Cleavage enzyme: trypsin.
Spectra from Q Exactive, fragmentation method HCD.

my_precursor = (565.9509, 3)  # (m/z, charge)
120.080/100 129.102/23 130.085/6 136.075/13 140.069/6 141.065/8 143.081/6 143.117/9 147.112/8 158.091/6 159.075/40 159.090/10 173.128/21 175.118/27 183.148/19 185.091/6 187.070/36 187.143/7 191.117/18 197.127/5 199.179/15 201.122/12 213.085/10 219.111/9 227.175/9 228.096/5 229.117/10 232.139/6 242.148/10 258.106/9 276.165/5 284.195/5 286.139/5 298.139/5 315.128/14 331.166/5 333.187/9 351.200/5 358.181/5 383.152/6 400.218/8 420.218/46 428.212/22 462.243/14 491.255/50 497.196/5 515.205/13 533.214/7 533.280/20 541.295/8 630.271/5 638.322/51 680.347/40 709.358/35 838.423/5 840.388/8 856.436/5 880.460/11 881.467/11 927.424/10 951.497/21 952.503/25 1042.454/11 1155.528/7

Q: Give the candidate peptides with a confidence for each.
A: DAAGLILDSMAFASTGR
Reliability: almost certain, 99%
Also possible: none found

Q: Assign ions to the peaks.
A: 175.118 (y1), 232.139 (y2), 333.187 (y3), 420.218 (y4), 491.255 (y5), 638.322 (y6), 709.358 (y7), 927.424 (y9), 1042.454 (y10), 187.070 (b2), 258.106 (b3), 315.128 (b4), 428.212 (b5), 541.295 (b6), 856.436 (b9), 158.091 (y1-NH3), 838.423 (b9-H2O), 159.075 (a2), 400.218 (a5), 143.081 (AA internal), 191.117 (AF-CO internal), 199.179 (LI-CO internal), 201.122 (LD-CO internal), 219.111 (AF internal), 227.175 (LI internal), 229.117 (LD internal), 242.148 (AGL internal), 284.195 (GLI internal), 120.080 (immonium F)

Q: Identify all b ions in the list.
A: b2, b3, b4, b5, b6 and b9.

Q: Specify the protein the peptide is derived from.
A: Aminopeptidase (TRIADDRAFT_63531, B3RHX6, Trichoplax adhaerens), residues 692 to 708.

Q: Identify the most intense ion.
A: m/z 120.080, ion immonium F, the immonium ion of phenylalanine.